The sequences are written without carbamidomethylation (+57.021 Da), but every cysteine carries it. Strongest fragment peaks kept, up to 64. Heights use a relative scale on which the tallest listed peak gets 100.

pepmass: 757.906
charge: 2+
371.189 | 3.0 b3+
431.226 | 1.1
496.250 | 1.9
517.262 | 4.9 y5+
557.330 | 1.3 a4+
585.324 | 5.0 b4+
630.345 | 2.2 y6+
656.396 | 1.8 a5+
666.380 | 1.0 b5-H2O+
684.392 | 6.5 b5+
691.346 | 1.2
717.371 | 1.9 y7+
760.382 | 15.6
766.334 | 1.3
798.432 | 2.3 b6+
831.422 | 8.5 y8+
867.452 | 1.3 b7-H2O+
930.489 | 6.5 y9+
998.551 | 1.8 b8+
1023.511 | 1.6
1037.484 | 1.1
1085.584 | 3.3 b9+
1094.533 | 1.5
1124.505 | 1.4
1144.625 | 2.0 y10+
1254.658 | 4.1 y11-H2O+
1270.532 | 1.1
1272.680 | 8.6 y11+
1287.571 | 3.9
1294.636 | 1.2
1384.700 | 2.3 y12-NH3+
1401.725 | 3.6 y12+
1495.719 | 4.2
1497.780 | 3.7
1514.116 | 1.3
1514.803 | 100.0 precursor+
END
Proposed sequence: LEQK[hydroxyisobutyryl]VNSLSPADK [good, 90%]
Formula: C65H111N17O24; Calculated monoisotopic mass: 1513.7988 Da; Backbone bonds with an ion: 9 of 12; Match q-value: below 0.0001; Protein: Presequence protease, mitochondrial (Pitrm1, Q8K411); Species: Mus musculus; Observed mass: 1513.797 Da; Order not fixed by the main ion series: P10-K13

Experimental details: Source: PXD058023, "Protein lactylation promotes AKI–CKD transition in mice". Sample source (organism): Mus musculus. Sample conditions: material: kidney. Protease used: trypsin. Note that the instrument was timsTOF Pro. Charge deconvolution was applied to those fragments whose charge was readable.